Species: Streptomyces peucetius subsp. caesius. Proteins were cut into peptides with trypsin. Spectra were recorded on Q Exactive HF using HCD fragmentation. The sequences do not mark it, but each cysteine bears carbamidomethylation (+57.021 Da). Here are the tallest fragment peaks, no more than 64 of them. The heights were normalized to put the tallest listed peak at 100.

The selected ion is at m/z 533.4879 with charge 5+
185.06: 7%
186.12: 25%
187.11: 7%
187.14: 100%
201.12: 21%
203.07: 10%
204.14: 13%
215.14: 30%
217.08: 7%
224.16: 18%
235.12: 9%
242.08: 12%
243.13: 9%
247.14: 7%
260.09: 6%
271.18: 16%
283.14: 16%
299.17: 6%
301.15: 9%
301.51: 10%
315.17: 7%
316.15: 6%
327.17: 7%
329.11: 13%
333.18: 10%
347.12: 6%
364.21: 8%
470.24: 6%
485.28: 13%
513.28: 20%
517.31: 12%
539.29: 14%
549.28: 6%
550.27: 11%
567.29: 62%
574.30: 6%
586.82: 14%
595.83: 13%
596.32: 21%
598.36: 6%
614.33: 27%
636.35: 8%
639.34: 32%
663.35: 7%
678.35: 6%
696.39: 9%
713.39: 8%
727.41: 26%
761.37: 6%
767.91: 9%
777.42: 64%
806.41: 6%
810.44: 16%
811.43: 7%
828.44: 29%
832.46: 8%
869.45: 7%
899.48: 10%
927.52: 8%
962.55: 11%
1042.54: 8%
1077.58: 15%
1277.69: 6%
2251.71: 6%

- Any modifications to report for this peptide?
  No.

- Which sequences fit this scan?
  TINRLETVDSGSISIDGKPLPHEGK (99%)

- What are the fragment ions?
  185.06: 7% [int. DS-H2O]
186.12: 25% [y2-H2O]
187.11: 7% [y2-NH3]
187.14: 100% [a2]
201.12: 21% [int. TV]
203.07: 10% [int. DS]
204.14: 13% [y2]
215.14: 30% [b2]
217.08: 7% [n/a]
224.16: 18% [n/a]
235.12: 9% [int. PH]
242.08: 12% [int. DSG-H2O]
243.13: 9% [int. LE]
247.14: 7% [n/a]
260.09: 6% [int. DSG]
271.18: 16% [n/a]
283.14: 16% [n/a]
299.17: 6% [n/a]
301.15: 9% [int. DGK]
301.51: 10% [n/a]
315.17: 7% [y3-H2O]
316.15: 6% [y3-NH3]
327.17: 7% [n/a]
329.11: 13% [n/a]
333.18: 10% [y3]
347.12: 6% [int. DSGS]
364.21: 8% [b6²⁺]
470.24: 6% [y4]
485.28: 13% [b4]
513.28: 20% [b9-NH3²⁺]
517.31: 12% [n/a]
539.29: 14% [y10²⁺]
549.28: 6% [y5-H2O]
550.27: 11% [y5-NH3]
567.29: 62% [y5]
574.30: 6% [int. PLPHE]
586.82: 14% [y11-H2O²⁺]
595.83: 13% [y11²⁺]
596.32: 21% [n/a]
598.36: 6% [b5]
614.33: 27% [n/a]
636.35: 8% [n/a]
639.34: 32% [y12²⁺]
663.35: 7% [y6-NH3]
678.35: 6% [n/a]
696.39: 9% [n/a]
713.39: 8% [n/a]
727.41: 26% [b6]
761.37: 6% [n/a]
767.91: 9% [y15²⁺]
777.42: 64% [y7]
806.41: 6% [n/a]
810.44: 16% [b7-H2O]
811.43: 7% [y16²⁺]
828.44: 29% [b7]
832.46: 8% [n/a]
869.45: 7% [n/a]
899.48: 10% [n/a]
927.52: 8% [b8]
962.55: 11% [y9]
1042.54: 8% [b9]
1077.58: 15% [y10]
1277.69: 6% [y12]
2251.71: 6% [n/a]

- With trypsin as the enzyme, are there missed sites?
  1: after R4.

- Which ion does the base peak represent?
  m/z 187.14: a2, the first 2 residues (TI), charge 1+, minus CO.